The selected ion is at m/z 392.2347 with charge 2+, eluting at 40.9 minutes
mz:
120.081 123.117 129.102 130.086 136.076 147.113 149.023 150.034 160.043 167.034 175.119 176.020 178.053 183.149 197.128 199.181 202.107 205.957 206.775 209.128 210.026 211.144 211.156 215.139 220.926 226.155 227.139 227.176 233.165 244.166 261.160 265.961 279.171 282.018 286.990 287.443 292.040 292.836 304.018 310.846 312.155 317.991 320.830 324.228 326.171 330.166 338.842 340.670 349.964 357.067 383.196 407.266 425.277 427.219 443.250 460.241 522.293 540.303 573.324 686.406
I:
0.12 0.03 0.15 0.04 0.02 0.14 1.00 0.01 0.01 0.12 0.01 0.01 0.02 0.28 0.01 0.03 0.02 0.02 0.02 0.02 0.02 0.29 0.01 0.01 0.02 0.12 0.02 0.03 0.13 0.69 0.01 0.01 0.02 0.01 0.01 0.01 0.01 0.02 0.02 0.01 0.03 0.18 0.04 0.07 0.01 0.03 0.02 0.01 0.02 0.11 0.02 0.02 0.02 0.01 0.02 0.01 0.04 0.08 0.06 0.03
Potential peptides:
  PLLTDPK [0.99]
Calculated monoisotopic mass: 782.4538 Da
Backbone bonds with an ion: 6 of 6
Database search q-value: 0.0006
From protein: Epoxide hydrolase 1 (EPHX1, P07099)
Position in protein: 162-168
Cleavage: one end was not made by the enzyme
Residues whose order the peaks leave open: none
Matched peaks:
* 129.102 = y1-H2O
* 130.086 = y1-NH3
* 147.113 = y1
* 183.149 = a2
* 197.128 = int. LT-H2O
* 199.181 = int. LL-CO
* 211.144 = b2
* 215.139 = int. LT
* 226.155 = y2-H2O
* 227.139 = y2-NH3
* 227.176 = int. LL
* 244.166 = y2
* 312.155 = int. LTD-H2O
* 324.228 = b3
* 330.166 = int. LTD
* 407.266 = b4-H2O
* 425.277 = b4
* 427.219 = int. LTDP
* 443.250 = int. LLTD
* 460.241 = y4
* 522.293 = b5-H2O
* 540.303 = b5
* 573.324 = y5
* 686.406 = y6

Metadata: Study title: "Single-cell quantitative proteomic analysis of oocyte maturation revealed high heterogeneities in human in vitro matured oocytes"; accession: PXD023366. Taxonomy: Homo sapiens. Conditions of this sample: material: oocyte (single cell); time: metaphase II; treatment: in vitro maturation. Protease used: trypsin. Instrument: Q Exactive HF, HCD.